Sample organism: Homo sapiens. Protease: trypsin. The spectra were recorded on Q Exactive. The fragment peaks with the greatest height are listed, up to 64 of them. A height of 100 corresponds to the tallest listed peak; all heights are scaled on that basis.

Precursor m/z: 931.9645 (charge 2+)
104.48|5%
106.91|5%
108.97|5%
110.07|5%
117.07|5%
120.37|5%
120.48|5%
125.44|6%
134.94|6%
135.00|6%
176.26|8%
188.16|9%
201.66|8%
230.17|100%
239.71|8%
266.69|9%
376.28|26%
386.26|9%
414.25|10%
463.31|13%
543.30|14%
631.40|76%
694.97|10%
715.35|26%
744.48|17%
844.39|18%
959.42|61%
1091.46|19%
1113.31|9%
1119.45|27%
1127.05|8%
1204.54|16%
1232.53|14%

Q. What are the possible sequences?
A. [TMT6plex]-PSEGDEDC[Carbamidomethyl]LPASK[TMT6plex]
Match confidence: 99%
Other contenders: none found

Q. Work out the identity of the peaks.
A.
* 230.17 = tag ion
* 376.28 = y(1)
* 386.26 = a(2)
* 414.25 = b(2)
* 463.31 = y(2)
* 543.30 = b(3)
* 631.40 = y(4)
* 715.35 = b(5)
* 744.48 = y(5)
* 844.39 = b(6)
* 959.42 = b(7)
* 1091.46 = a(8)
* 1119.45 = b(8)
* 1204.54 = a(9)
* 1232.53 = b(9)